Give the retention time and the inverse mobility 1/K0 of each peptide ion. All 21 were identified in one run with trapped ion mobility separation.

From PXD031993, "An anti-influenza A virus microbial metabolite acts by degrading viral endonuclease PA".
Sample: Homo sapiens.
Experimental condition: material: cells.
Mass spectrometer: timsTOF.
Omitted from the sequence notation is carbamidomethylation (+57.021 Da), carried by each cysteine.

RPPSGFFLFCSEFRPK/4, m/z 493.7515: 59.5 min, 1/K0 0.816
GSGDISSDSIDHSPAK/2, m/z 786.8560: 12.3 min, 1/K0 1.059
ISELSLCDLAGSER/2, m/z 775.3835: 53.8 min, 1/K0 1.034
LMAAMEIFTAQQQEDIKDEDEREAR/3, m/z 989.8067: 55.8 min, 1/K0 1.132
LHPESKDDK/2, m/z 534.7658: 0.6 min, 1/K0 0.877
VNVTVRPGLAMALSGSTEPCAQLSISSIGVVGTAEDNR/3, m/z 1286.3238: 76.7 min, 1/K0 1.187
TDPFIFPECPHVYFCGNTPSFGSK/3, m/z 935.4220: 72.9 min, 1/K0 1.019
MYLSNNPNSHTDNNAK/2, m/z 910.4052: 10.3 min, 1/K0 1.110
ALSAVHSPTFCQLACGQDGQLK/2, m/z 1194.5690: 44.5 min, 1/K0 1.295
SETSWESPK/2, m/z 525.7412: 14.3 min, 1/K0 0.821
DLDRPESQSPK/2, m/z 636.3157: 7.8 min, 1/K0 0.966
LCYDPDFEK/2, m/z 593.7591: 33.6 min, 1/K0 0.910
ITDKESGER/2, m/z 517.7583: 5.1 min, 1/K0 0.834
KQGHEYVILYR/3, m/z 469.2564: 22.2 min, 1/K0 0.802
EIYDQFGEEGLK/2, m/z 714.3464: 43.9 min, 1/K0 0.999
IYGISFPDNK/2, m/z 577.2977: 50.1 min, 1/K0 0.907
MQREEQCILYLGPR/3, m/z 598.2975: 42.0 min, 1/K0 0.867
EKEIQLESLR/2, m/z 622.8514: 26.8 min, 1/K0 0.951
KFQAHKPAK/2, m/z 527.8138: 2.2 min, 1/K0 0.835
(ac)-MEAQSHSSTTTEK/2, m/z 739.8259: 8.4 min, 1/K0 1.035
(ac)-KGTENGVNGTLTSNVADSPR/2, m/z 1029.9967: 27.9 min, 1/K0 1.206